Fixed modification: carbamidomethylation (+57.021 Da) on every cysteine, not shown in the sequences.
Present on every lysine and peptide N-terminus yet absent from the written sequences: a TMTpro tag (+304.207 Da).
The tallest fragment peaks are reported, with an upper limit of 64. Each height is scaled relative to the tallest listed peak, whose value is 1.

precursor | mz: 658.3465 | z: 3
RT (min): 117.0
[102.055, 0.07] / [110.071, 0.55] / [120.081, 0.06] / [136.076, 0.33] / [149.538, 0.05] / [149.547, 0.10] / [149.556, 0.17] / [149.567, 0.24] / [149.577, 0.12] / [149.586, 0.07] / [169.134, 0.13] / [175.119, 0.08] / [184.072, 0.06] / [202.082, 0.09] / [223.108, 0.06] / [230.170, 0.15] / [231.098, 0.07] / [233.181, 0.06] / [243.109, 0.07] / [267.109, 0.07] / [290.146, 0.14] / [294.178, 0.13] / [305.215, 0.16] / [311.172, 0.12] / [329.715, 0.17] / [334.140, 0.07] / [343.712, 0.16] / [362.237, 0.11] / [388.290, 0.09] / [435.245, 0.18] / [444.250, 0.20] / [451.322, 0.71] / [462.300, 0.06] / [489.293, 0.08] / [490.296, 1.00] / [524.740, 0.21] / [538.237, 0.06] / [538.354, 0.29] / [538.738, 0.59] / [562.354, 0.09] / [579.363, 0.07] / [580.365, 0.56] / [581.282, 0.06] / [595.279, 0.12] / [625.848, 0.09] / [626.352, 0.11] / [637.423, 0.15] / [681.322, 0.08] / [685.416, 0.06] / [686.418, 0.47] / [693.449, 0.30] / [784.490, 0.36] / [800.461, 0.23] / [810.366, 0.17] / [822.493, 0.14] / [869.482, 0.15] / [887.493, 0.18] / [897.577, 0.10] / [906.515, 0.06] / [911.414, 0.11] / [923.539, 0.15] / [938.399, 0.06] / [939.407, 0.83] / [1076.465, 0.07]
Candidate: CN[+0.9840]TEEHIFVSK
Posterior probability: 95%
Other candidates: none found
Modified residues: deamidation on N2; Elemental formula: C74[13C]14H139N17[15N]4O27S; Calculated monoisotopic mass: 1972.0221 Da; Share of listed intensity explained: 37%; Bond coverage: 8 of 10; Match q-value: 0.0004; Protein match: Lysosome-associated membrane glycoprotein 1 (Lamp1, P11438); Position in protein: 327-337; Taxon: Mus musculus; Neutral mass: 1972.018 Da; Residues the ladder does not order: C1-T3
Identified fragments: imm E (102.055), imm H (110.071), imm F (120.081), cleaved tag (305.215), y1 (451.322), y2 (538.354), b6++ (538.738), b7++ (595.279), y3 (637.423), b3 (681.322), y4 (784.490), b4 (810.366), y5 (897.577), a5 (911.414), b5 (939.407), b6 (1076.465)

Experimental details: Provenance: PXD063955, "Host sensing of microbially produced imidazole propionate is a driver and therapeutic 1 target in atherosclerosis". Species of origin: Mus musculus. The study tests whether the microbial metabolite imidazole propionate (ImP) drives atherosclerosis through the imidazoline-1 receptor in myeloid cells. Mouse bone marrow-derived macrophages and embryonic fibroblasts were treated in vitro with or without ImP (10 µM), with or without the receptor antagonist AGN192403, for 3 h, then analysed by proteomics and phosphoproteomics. Digestion was done with trypsin. Spectra from Orbitrap Fusion, fragmentation method HCD.